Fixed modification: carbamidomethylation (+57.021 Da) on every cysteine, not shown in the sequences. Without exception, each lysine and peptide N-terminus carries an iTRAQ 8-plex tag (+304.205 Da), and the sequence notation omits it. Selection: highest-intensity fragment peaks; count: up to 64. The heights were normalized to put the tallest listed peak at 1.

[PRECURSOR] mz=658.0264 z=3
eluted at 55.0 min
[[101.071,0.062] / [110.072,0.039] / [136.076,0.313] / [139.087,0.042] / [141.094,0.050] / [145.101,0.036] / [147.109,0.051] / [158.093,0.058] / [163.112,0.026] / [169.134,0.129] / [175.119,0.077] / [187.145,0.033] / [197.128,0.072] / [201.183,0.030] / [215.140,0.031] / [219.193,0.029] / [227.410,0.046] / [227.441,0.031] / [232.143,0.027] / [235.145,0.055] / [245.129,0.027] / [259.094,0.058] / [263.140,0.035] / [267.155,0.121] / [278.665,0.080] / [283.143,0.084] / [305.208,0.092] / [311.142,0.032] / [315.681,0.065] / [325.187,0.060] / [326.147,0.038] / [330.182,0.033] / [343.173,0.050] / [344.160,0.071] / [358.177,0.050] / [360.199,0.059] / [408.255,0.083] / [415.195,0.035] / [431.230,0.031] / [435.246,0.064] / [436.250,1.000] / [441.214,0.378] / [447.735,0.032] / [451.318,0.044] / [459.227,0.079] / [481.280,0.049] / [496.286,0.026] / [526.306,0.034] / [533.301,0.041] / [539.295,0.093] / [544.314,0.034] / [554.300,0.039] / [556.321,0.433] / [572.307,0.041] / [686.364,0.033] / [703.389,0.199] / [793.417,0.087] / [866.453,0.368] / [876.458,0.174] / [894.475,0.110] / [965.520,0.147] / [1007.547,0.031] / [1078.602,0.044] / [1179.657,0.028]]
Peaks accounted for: 175.119 (y1) | 232.143 (y2) | 360.199 (y3) | 556.321 (y5) | 278.665 (y5^2) | 703.389 (y6) | 866.453 (y7) | 965.520 (y8) | 1078.602 (y9) | 1179.657 (y10) | 436.250 (b1) | 533.301 (b2) | 793.417 (b4) | 894.475 (b5) | 1007.547 (b6) | 158.093 (y1-17) | 343.173 (y3-17) | 539.295 (y5-17) | 686.364 (y6-17) | 876.458 (b5-18) | 408.255 (a1) | 169.134 (internal-PV-28) | 187.145 (internal-TI-28) | 197.128 (internal-PV) | 215.140 (internal-TI) | 235.145 (internal-VY-28) | 245.129 (internal-FP) | 263.140 (internal-VY) | 283.143 (internal-YF-28) | 311.142 (internal-YF) | 325.187 (internal-PVQ) | 358.177 (internal-PPY) | 459.227 (internal-PPYT) | 572.307 (internal-PPYTI) | 101.071 (imm(Q)) | 136.076 (imm(Y))
Candidate: MPPYTIVYFPVQGR - very high
Modifications: only the fixed ones
Elemental formula: C87[13C]7H142N21[15N]O22S
Calculated mass: 1971.0595 Da
Bonds covered: 11 of 13
Source protein: Glutathione S-transferase (LOC100861197, A0A452EJW7)
Protein positions: 1-14
Protein's organism: Capra hircus
Precursor neutral mass: 1971.057 Da
Order taken from the database: P3-Y4, P10-V11

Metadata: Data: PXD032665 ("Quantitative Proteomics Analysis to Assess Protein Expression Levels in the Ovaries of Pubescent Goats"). Sampled organism(s): Capra hircus. Recorded for this sample: strain: Anhui white goat; material: ovary; itraq mix: prepubertal and pubertal ovaries. Digestion was done with trypsin. Analysis was carried out on Q Exactive HF.